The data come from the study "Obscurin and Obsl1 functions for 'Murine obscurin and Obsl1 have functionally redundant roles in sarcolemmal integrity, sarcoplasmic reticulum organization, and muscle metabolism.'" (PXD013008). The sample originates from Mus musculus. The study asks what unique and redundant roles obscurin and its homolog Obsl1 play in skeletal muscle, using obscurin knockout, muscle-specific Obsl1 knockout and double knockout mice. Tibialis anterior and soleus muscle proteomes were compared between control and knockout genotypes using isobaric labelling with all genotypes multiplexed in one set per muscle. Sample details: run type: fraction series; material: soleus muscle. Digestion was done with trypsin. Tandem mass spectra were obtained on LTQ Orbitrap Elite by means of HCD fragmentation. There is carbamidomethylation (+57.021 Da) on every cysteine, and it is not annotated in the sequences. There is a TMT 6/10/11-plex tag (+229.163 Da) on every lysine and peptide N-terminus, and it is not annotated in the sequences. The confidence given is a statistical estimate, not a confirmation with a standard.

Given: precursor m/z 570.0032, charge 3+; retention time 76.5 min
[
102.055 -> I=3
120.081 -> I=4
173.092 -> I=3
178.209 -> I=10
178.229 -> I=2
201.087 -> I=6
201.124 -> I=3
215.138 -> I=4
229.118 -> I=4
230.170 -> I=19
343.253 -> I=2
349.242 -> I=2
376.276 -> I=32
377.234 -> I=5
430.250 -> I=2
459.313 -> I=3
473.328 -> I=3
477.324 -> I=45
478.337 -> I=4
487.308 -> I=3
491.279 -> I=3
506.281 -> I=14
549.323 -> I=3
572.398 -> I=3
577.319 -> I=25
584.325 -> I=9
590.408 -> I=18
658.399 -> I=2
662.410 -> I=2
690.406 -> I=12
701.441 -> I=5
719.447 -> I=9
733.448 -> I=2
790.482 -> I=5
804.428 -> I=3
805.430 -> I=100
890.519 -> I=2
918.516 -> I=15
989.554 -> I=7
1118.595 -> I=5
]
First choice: FEALDLAELTK - firm
Modified residues: only the fixed ones
Mass error: +1.0 ppm
Matched intensity: 89%
Species: Mus musculus
Neutral mass: 1706.988 Da
Order taken from the database: none
Assigned peaks:
[
102.055 -> I=3 imm(E)
120.081 -> I=4 imm(F)
173.092 -> I=3 internal EA-CO
178.209 -> I=10 unassigned
178.229 -> I=2 unassigned
201.087 -> I=6 internal EA
201.124 -> I=3 internal LD-CO
215.138 -> I=4 internal LT
229.118 -> I=4 internal LD
230.170 -> I=19 intact tag
343.253 -> I=2 unassigned
349.242 -> I=2 a(1)
376.276 -> I=32 y(1)
377.234 -> I=5 b(1)
430.250 -> I=2 unassigned
459.313 -> I=3 y(2)-H2O
473.328 -> I=3 unassigned
477.324 -> I=45 y(2)
478.337 -> I=4 unassigned
487.308 -> I=3 unassigned
491.279 -> I=3 unassigned
506.281 -> I=14 b(2)
549.323 -> I=3 a(3)
572.398 -> I=3 y(3)-H2O
577.319 -> I=25 b(3)
584.325 -> I=9 unassigned
590.408 -> I=18 y(3)
658.399 -> I=2 unassigned
662.410 -> I=2 a(4)
690.406 -> I=12 b(4)
701.441 -> I=5 y(4)-H2O
719.447 -> I=9 y(4)
733.448 -> I=2 unassigned
790.482 -> I=5 y(5)
804.428 -> I=3 unassigned
805.430 -> I=100 b(5)
890.519 -> I=2 a(6)
918.516 -> I=15 b(6)
989.554 -> I=7 b(7)
1118.595 -> I=5 b(8)
]